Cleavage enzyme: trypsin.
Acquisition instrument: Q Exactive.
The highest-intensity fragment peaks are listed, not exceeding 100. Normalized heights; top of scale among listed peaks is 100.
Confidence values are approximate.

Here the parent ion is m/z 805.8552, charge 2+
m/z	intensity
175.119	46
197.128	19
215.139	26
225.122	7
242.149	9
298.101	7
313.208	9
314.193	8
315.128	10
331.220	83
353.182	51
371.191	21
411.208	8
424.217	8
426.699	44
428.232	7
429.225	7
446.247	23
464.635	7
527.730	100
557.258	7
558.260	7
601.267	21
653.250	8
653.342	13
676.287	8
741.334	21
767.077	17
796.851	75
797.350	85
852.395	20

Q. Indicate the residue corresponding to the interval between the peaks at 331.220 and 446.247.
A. The observed gap, 115.027, agrees with the residue mass of aspartate (D), 115.027.

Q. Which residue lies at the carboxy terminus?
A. Arginine, symbol R.

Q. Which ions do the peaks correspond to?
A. 527.730 y9^2 | 797.350 p-H2O^2 13C | 331.220 y2 | 796.851 p-H2O^2 | 353.182 b3-H2O | 175.119 y1 | 426.699 y7^2 | 215.139 a2 | 446.247 y3 | 741.334 y13^2 | 371.191 b3 | 601.267 y5-NH3 | 852.395 y7 | 315.128 QAD internal | 313.208 y2-H2O | 242.149 LQ internal | 314.193 y2-NH3 | 424.217 b4-H2O | 225.122 b2-H2O | 557.258 b5 | 428.232 y3-H2O | 429.225 y3-NH3

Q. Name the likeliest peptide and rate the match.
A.
#1 ELQADSDAYGDDRR	firm